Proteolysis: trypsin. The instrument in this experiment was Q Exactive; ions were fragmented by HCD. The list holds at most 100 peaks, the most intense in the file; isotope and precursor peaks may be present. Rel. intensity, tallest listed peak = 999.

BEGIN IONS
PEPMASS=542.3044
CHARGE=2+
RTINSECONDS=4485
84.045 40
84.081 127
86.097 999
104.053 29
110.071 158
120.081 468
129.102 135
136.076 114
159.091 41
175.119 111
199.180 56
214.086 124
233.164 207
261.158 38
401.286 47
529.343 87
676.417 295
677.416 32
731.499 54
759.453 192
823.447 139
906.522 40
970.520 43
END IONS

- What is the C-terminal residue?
  R, that is, arginine.

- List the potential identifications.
  * IFM[+15.9949]FQLLR, probability 0.90
* LFM[+15.9949]FQLLR, probability 0.10
Leucine and isoleucine cannot be told apart here.

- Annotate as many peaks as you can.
  84.05 immonium Q-NH3, 86.10 immonium L/I, 104.05 immonium M, 120.08 immonium F, 175.12 y1, 233.16 a2, 261.16 b2, 401.29 y3, 529.34 y4, 676.42 y5, 677.42 y5 isotope, 759.45 y6-CH4SO, 823.45 y6, 906.52 y7-CH4SO, 970.52 y7